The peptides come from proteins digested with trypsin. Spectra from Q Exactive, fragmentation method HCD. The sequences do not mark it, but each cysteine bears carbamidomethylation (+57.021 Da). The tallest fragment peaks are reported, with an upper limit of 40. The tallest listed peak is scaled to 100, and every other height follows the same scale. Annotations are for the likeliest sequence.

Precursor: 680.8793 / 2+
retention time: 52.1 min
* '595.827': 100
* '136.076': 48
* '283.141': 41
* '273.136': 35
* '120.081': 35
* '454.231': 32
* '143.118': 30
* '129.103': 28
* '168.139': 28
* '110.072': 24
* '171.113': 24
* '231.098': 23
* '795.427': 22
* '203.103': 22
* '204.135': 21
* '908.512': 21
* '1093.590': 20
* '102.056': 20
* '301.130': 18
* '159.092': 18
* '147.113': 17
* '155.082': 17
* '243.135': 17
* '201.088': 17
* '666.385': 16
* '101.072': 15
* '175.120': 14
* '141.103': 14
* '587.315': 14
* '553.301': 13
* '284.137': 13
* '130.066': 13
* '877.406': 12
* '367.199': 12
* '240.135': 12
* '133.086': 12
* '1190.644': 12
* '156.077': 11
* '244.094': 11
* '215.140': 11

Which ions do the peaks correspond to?
m/z 147.113: y_1
m/z 204.135: y_2
m/z 367.199: y_3
m/z 454.231: y_4
m/z 553.301: y_5
m/z 666.385: y_6
m/z 795.427: y_7
m/z 908.512: y_8
m/z 1093.590: y_10
m/z 1190.644: y_11
m/z 595.827: y_11 2+
m/z 171.113: b_2
m/z 129.103: y_1-H2O
m/z 587.315: y_11-NH3 2+
m/z 143.118: a_2
m/z 155.082: PG internal
m/z 215.140: LE-CO internal
m/z 243.135: LE internal
m/z 283.141: PGQ internal
m/z 101.072: immonium Q
m/z 102.056: immonium E
m/z 136.076: immonium Y

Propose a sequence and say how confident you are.
  VAPGQLELVSYGK 0.99

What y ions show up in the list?
y1, y2, y3, y4, y5, y6, y7, y8, y10 and y11.

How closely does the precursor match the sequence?
The expected m/z is 680.8772, making the error +3.1 ppm.

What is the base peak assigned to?
m/z 595.827, ion y_11 2+, the last 11 residues (PGQLELVSYGK), charge 2+.

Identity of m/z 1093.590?
For m/z 1093.590, the assignment is y_10: the last 10 residues (GQLELVSYGK), charge 1+.